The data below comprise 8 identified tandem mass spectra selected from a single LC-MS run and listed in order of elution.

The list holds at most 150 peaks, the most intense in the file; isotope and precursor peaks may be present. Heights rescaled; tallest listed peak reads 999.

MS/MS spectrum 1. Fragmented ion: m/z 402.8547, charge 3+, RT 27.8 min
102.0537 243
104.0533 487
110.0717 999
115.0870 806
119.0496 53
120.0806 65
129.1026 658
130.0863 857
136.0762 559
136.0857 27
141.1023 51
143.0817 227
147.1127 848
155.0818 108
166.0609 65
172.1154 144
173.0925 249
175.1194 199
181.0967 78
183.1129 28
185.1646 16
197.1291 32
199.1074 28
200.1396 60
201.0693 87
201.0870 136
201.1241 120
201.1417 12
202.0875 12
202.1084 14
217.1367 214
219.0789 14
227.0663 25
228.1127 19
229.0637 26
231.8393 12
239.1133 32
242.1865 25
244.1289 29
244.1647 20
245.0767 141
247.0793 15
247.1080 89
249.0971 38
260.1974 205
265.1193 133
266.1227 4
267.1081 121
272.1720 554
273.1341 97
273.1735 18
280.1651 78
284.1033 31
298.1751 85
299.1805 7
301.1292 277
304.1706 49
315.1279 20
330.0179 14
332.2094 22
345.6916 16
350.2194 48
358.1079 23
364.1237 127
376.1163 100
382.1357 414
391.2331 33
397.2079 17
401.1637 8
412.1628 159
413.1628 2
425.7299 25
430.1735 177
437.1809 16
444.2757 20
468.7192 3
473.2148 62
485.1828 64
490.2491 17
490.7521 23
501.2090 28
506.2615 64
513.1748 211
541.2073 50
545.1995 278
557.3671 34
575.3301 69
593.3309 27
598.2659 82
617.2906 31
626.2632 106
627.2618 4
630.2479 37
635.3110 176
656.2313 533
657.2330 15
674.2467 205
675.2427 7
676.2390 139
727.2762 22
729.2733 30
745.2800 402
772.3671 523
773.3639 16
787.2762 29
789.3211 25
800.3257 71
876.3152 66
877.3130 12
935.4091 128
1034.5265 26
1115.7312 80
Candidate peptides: {"AAEYHEDMIK": 0.99}
Assignments:
110.0717: imm(H)
130.0863: y1-NH3
147.1127: y1
115.0870: a2
129.1026: y1-H2O
136.0762: imm(Y)
772.3671: y6
104.0533: imm(M)
382.1357: internal HED
545.1995: internal YHED
301.1292: internal YH
173.0925: internal AE-CO
102.0537: imm(E)
143.0817: b2
513.1748: internal HEDM
260.1974: y2
430.1735: internal EYH
635.3110: y5
412.1628: internal EYH-H2O
245.0767: internal ED
201.0870: internal AE
364.1237: internal HED-H2O
267.1081: internal HE
376.1163: internal EDM
273.1341: internal YH-CO
506.2615: y4
249.0971: internal HE-H2O
391.2331: y3
239.1133: internal HE-CO
617.2906: y5-H2O
244.1289: a3
501.2090: internal AEYH
242.1865: y2-H2O
227.0663: internal ED-H2O
358.1079: internal EDM-H2O
773.3639: y6 M+1
413.1628: internal EYH-H2O M+1

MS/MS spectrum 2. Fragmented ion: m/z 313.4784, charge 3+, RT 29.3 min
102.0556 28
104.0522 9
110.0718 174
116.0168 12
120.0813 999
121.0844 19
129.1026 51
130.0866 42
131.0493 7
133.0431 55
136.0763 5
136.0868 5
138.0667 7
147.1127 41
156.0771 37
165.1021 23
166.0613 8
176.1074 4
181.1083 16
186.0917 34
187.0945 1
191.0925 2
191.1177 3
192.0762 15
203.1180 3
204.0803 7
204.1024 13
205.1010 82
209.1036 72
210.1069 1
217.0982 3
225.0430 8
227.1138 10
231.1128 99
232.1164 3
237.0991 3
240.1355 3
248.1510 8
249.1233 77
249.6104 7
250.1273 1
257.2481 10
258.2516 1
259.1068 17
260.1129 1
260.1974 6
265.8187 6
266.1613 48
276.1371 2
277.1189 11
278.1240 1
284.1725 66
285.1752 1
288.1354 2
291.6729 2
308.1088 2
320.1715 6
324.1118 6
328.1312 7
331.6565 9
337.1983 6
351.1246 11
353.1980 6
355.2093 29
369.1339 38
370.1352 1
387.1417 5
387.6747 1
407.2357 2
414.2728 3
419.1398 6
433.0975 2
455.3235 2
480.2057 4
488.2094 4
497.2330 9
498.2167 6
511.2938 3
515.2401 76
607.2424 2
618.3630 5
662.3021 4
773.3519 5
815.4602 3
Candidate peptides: {"FEFC[Carbamidomethyl]AHK": 0.99}
Assignments:
120.0813: imm(F)
110.0718: imm(H)
249.1233: a2
515.2401: y4
209.1036: internal AH
284.1725: y2
133.0431: imm(C(cam))
129.1026: y1-H2O
266.1613: y2-H2O
130.0866: y1-NH3
147.1127: y1
369.1339: internal C[Carbamidomethyl]AH
355.2093: y3
102.0556: imm(E)
121.0844: imm(F) M+1
259.1068: b2-H2O
181.1083: internal AH-CO
277.1189: b2
497.2330: y4-H2O
331.6565: y5++
249.6104: y4-NH3++
337.1983: y3-H2O
498.2167: y4-NH3
662.3021: y5
308.1088: internal FC[Carbamidomethyl]
260.1129: b2-H2O M+1
278.1240: b2 M+1
370.1352: internal C[Carbamidomethyl]AH M+1
285.1752: y2 M+1
250.1273: a2 M+1
210.1069: internal AH M+1

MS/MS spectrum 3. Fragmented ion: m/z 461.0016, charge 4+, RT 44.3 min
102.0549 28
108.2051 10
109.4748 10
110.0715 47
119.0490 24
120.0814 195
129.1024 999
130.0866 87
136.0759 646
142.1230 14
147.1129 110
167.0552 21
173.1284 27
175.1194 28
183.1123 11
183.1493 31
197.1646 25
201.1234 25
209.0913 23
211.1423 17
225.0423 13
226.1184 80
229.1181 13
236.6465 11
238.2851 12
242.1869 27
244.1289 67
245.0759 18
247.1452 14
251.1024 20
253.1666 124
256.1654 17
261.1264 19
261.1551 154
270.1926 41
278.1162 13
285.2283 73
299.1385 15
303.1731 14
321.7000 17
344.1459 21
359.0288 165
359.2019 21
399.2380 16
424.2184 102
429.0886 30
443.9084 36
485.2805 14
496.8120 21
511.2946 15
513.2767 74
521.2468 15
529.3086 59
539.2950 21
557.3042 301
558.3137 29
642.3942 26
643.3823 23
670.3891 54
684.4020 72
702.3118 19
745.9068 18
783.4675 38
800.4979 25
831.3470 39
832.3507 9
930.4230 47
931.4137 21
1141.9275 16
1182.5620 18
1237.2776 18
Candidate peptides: {"LRETGILKVEDYYNK": 0.99}
Assignments:
129.1024: y1-H2O
136.0759: imm(Y)
557.3042: b5
261.1551: y2
253.1666: b2-NH3
147.1129: y1
424.2184: y3
130.0866: y1-NH3
244.1289: y2-NH3
529.3086: a5
670.3891: b6
930.4230: y7
270.1926: b2
831.3470: y6
783.4675: b7
102.0549: imm(E)
242.1869: internal LK
642.3942: a6
201.1234: internal VE-CO
539.2950: b5-H2O
344.1459: internal VED
496.8120: b9-H2O++
702.3118: y5
245.0759: internal ED
399.2380: b3
521.2468: y8-NH3++
278.1162: internal YN
229.1181: internal VE
832.3507: y6 M+1

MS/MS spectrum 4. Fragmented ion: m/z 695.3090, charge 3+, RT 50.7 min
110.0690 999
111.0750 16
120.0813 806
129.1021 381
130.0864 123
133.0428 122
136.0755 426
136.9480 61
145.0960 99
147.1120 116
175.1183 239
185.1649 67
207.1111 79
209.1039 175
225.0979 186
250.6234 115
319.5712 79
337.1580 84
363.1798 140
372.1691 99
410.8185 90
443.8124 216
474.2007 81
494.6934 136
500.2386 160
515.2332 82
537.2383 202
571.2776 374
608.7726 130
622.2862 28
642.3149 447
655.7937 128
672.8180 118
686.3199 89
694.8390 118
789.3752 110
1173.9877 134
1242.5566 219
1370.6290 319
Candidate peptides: {"YAHSFLSVDDC[Carbamidomethyl]FAAHGMR": 0.90}
Assignments:
110.0690: imm(H)
120.0813: imm(F)
642.3149: y6
136.0755: imm(Y)
571.2776: y5
175.1183: y1
225.0979: internal HS
209.1039: internal AH
500.2386: y4
363.1798: y3
133.0428: imm(C(cam))
250.6234: y4++
789.3752: y7
372.1691: b3
207.1111: a2

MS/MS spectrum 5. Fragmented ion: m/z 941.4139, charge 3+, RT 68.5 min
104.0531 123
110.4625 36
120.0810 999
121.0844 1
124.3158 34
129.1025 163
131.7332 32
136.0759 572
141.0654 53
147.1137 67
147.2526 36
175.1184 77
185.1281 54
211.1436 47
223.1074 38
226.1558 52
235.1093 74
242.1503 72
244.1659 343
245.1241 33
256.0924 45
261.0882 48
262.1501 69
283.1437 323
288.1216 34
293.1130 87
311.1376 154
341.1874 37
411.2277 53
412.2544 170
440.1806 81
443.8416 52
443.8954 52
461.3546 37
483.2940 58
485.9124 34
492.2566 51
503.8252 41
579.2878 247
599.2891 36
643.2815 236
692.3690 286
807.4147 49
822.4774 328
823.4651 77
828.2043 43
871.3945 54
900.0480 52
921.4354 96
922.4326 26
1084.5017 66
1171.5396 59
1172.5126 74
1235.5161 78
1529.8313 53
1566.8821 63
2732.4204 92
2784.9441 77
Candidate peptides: {"IAGATEGTTSFMGTDFSYNDISFM[Oxidation]SR": 0.90}
Assignments:
120.0810: imm(F)
136.0759: imm(Y)
692.3690: y6-CH4SO
579.2878: y5-CH4SO
643.2815: y5
104.0531: imm(M)
921.4354: y8-CH4SO
175.1184: y1
242.1503: b3
262.1501: y2
1084.5017: y9-CH4SO
1171.5396: y10-CH4SO
185.1281: b2
871.3945: y7
492.2566: y4-CH4SO
245.1241: y2-NH3
922.4326: y8-CH4SO M+1
121.0844: imm(F) M+1

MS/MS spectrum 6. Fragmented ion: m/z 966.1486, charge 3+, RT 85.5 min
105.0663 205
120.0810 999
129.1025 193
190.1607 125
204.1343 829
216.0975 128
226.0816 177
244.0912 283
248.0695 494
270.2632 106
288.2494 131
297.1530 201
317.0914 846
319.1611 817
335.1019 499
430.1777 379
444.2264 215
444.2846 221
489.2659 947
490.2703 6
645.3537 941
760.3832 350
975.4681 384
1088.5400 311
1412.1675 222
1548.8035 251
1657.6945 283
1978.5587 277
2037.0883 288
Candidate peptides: {"SC[Carbamidomethyl]SILTDTADLANLSFVLSQDGVGIDGK": 0.90}
Assignments:
120.0810: imm(F)
489.2659: y5
645.3537: y7
317.0914: b3-H2O
204.1343: y2
319.1611: y3
335.1019: b3
248.0695: b2
975.4681: y10
430.1777: b4-H2O
760.3832: y8
244.0912: internal QD
129.1025: y1-H2O
216.0975: internal SQ
490.2703: y5 M+1

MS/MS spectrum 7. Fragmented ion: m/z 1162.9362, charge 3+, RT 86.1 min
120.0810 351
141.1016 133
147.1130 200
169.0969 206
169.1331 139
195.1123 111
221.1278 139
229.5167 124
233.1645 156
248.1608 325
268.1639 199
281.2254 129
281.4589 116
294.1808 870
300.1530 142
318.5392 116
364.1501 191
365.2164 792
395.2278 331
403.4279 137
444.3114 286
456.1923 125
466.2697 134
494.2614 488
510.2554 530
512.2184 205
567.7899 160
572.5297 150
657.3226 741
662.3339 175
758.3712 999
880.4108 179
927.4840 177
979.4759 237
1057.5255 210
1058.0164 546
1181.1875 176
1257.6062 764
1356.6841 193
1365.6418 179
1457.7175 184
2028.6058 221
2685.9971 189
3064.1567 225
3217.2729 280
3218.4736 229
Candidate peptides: {"FLSQGFAEVILPAPPVAEYTVNGNTITFDFTK": 0.90}
Assignments:
758.3712: y6
294.1808: internal PPV
365.2164: internal APPV
1257.6062: y11
657.3226: y5
510.2554: y4
494.2614: internal PPVAE
120.0810: imm(F)
395.2278: y3
248.1608: y2
979.4759: b9
1057.5255: y19++
169.0969: internal PA
147.1130: y1
268.1639: internal PVA
1356.6841: y12
364.1501: internal AEY
1457.7175: y13
880.4108: b8
662.3339: b6-H2O
233.1645: a2
300.1530: internal AEV
141.1016: internal PA-CO
195.1123: internal PP

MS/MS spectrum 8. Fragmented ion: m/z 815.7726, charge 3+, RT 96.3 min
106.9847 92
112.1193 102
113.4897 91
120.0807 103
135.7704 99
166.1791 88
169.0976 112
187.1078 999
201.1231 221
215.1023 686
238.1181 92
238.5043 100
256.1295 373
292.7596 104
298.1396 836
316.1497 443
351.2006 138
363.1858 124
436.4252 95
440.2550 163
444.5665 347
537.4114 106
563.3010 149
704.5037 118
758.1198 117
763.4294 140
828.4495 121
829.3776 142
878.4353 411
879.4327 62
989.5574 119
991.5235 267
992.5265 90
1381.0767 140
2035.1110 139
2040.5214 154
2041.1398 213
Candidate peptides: {"DVTLPASIASISEGIIDLSSITDK": 0.90}
Assignments:
187.1078: a2
298.1396: b3-H2O
215.1023: b2
316.1497: b3
878.4353: y8
256.1295: internal PAS
991.5235: y9
201.1231: internal VT
563.3010: y5
763.4294: y7
363.1858: y3
169.0976: internal PA
238.1181: internal PAS-H2O
992.5265: y9 M+1
879.4327: y8 M+1

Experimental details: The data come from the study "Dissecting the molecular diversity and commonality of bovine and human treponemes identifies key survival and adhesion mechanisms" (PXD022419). Conditions of this sample: material: cell pellet. The sample was digested using trypsin. Analysis was carried out on Q Exactive.